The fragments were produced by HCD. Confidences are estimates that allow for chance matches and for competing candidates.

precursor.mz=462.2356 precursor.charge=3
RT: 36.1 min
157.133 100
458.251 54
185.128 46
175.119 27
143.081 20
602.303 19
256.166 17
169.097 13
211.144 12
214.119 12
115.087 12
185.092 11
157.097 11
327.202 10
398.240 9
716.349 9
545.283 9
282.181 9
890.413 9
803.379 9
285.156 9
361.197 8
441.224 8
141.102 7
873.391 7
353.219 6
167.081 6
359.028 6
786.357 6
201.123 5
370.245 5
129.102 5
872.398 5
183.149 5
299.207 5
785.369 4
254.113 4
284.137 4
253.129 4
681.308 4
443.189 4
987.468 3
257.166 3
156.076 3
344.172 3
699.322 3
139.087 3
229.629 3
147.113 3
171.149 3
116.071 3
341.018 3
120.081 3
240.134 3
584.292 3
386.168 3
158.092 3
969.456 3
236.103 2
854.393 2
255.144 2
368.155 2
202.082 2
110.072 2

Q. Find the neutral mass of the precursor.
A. Using (m/z − 1.00728) × 3, the mass is 1383.685 Da.

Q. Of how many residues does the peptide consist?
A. Number of residues: 14.

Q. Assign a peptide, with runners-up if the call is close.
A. ALAAAPSSNGSPWR, probability 0.99

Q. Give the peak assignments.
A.
157.133	a2
458.251	y3
185.128	b2
175.119	y1
143.081	int. AA
602.303	y5
256.166	b3
169.097	int. AP
214.119	int. AAA
115.087	int. AA-CO
185.092	int. PS
157.097	int. PS-CO
327.202	b4
398.240	b5
716.349	y6
545.283	y4
890.413	y8
803.379	y7
361.197	y2
441.224	y3-NH3
141.102	int. AP-CO
873.391	y8-NH3
167.081	int. PS-H2O
786.357	y7-NH3
370.245	a5
872.398	y8-H2O
299.207	a4
785.369	y7-H2O
284.137	int. PW
443.189	int. PSSNG
987.468	y9
344.172	y2-NH3
699.322	y6-NH3
229.629	y3²⁺
240.134	int. AAP
584.292	y5-H2O
386.168	int. PSSN
158.092	y1-NH3
969.456	y9-H2O
202.082	int. SN

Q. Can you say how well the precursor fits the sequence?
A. Calculated m/z: 462.2371; error: -3.3 ppm.

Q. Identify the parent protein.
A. Large ribosomal subunit protein mL46 (MRPL46, Q9H2W6), residues 33 to 46.

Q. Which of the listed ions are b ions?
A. b2, b3, b4 and b5.

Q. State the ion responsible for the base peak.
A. m/z 157.133 is labelled a2, which refers to the first 2 residues (AL), charge 1+, minus CO.